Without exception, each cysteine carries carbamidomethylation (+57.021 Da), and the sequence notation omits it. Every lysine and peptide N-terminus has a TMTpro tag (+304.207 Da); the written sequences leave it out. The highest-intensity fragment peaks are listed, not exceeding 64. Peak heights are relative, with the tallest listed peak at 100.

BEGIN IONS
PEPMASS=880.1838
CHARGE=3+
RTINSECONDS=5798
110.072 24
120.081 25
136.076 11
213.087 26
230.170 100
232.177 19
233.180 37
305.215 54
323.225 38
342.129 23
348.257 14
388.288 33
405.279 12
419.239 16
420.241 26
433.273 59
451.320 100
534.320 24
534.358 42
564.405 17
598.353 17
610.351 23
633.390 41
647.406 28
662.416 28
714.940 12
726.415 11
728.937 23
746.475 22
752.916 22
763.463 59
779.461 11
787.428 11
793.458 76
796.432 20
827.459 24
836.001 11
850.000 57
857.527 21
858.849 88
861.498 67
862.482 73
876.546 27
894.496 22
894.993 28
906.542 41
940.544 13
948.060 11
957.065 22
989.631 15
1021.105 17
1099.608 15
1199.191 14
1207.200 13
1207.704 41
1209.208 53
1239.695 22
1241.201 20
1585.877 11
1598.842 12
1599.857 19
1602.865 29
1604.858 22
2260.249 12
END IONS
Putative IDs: {"QTVLDKYELLTQM(ox)K": "almost certain, 99%"}
Share of listed intensity explained: 51%
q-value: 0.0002
Protein's organism: Homo sapiens
Stretches of unproven order: none
Marked peaks:
- 451.32: y1+
- 858.85: precursor-CH4SO+++
- 793.46: b8++
- 861.50: b5+
- 433.27: b1+
- 763.46: y4-CH4SO+
- 850.00: b9++
- 305.22: whole tag
- 534.36: y2-CH4SO+
- 906.54: b10++
- 633.39: b3+
- 647.41: b6++
- 662.42: y3-CH4SO+
- 876.55: y5-CH4SO+
- 827.46: y4+
- 534.32: b2+
- 728.94: b7++
- 957.07: b11++
- 746.48: b4+
- 598.35: y2+
- 989.63: y6-CH4SO+
- 940.54: y5+
- 405.28: a1+
- 136.08: imm(Y)
- 726.42: y3+
- 948.06: b11-H2O++

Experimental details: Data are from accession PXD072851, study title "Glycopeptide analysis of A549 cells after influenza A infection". Experimental condition: organism: Homo sapiens; influenza A virus; strain: A549; material: cells; fraction: F14. The digest was prepared with trypsin. Dissociation method: HCD.